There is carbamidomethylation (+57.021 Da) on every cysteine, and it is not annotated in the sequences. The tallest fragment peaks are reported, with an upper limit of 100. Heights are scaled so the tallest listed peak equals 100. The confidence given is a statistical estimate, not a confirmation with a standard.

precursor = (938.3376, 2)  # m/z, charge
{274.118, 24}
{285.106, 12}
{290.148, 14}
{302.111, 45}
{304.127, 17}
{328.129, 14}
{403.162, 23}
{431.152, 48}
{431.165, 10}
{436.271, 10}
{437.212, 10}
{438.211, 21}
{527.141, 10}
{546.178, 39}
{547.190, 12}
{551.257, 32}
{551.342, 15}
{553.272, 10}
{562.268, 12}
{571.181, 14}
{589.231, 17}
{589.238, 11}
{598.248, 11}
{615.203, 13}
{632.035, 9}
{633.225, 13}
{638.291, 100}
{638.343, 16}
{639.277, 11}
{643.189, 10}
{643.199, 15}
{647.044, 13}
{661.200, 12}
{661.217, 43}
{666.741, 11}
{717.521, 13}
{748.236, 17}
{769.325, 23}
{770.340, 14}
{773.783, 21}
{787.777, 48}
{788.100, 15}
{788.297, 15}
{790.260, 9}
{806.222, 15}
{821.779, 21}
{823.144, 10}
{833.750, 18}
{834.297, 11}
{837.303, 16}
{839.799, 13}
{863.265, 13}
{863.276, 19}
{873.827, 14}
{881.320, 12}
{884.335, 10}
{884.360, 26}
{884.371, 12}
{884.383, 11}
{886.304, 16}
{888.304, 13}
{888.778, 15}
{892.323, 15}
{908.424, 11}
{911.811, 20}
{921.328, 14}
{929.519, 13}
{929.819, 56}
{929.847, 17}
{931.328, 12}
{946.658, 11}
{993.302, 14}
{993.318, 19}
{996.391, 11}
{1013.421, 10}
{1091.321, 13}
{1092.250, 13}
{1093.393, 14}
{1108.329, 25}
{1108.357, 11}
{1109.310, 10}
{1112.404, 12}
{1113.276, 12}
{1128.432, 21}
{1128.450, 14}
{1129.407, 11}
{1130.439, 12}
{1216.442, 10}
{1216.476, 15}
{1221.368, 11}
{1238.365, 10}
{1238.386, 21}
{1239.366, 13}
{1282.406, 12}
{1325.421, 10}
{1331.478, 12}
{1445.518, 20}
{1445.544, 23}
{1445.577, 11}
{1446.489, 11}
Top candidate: DWEDDSDEDMSNFDR
Posterior probability: 0.99
Could also be: nothing close
Modified residues: none
Calculated monoisotopic mass: 1874.6537 Da
Precursor mass error: +3.7 ppm
Backbone bonds with an ion: 12 of 14
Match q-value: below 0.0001
From protein: Prostaglandin E synthase 3 (PTGES3, Q15185)
Precursor neutral mass: 1874.661 Da
Ion assignments: 638.291 -> y5+; 929.819 -> precursor-NH3++; 787.777 -> y13++; 431.152 -> b3+; 302.111 -> b2+; 661.217 -> b5+; 546.178 -> b4+; 551.257 -> y4+; 884.360 -> y7+; 274.118 -> a2+; 769.325 -> y6+; 403.162 -> a3+; 1128.432 -> y9+; 1238.386 -> b10+; 1445.518 -> y12+; 748.236 -> b6+; 643.199 -> b5-H2O+; 290.148 -> y2+; 863.265 -> b7+; 996.391 -> y8-NH3+; 1325.421 -> b11+; 437.212 -> y3+

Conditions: The biological material was derived from Homo sapiens. Sample details: strain: HEK293T; material: cell lysate; extract: TiO2 phosphopeptide enrichment. Proteolysis was carried out with trypsin.